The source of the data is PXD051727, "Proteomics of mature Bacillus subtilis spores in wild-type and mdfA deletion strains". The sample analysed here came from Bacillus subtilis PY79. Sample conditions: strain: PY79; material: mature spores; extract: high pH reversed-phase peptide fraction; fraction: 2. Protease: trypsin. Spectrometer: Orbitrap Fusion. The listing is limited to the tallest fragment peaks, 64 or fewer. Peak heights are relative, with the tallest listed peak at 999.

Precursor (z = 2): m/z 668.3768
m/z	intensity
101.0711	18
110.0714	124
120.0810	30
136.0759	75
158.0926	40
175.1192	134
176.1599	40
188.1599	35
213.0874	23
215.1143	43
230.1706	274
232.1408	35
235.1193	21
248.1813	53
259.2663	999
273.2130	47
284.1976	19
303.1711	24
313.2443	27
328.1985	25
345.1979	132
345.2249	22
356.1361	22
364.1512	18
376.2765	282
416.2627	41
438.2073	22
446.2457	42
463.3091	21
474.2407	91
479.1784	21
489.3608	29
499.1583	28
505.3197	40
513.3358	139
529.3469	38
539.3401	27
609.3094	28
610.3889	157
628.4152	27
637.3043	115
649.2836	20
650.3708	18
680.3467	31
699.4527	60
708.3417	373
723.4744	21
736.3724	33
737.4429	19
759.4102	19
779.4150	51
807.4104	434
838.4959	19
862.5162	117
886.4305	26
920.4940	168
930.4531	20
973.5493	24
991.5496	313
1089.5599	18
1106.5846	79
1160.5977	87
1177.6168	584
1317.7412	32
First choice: [TMT6plex]-DEYAVIAIGR
Confidence: high
Modified residues: a TMT 6/10/11-plex tag on the N-terminus | Molecular formula: C57[13C]4H99N14[15N]O18 | Intensity explained: 41% | Cleavages seen: 9 of 9 | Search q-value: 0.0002 | Protein match: ATP synthase gamma chain (atpG, P37810) | Location: 111-120 | Taxon: Bacillus subtilis | Stretches of unproven order: none
What each peak is:
101.0711	18	none
110.0714	124	none
120.0810	30	none
136.0759	75	immonium Y
158.0926	40	y1-NH3
175.1192	134	y1
176.1599	40	none
188.1599	35	none
213.0874	23	none
215.1143	43	y2-NH3
230.1706	274	whole tag
232.1408	35	y2
235.1193	21	none
248.1813	53	none
259.2663	999	none
273.2130	47	none
284.1976	19	internal AVI
303.1711	24	none
313.2443	27	none
328.1985	25	y3-NH3
345.1979	132	b1
345.2249	22	y3
356.1361	22	none
364.1512	18	internal EYA
376.2765	282	none
416.2627	41	y4
438.2073	22	none
446.2457	42	a2
463.3091	21	none
474.2407	91	b2
479.1784	21	none
489.3608	29	none
499.1583	28	none
505.3197	40	none
513.3358	139	none
529.3469	38	y5
539.3401	27	none
609.3094	28	a3
610.3889	157	none
628.4152	27	y6
637.3043	115	b3
649.2836	20	none
650.3708	18	none
680.3467	31	a4
699.4527	60	y7
708.3417	373	b4
723.4744	21	none
736.3724	33	none
737.4429	19	none
759.4102	19	none
779.4150	51	a5
807.4104	434	b5
838.4959	19	none
862.5162	117	y8
886.4305	26	none
920.4940	168	b6
930.4531	20	none
973.5493	24	y9-H2O
991.5496	313	none
1089.5599	18	none
1106.5846	79	none
1160.5977	87	none
1177.6168	584	none
1317.7412	32	none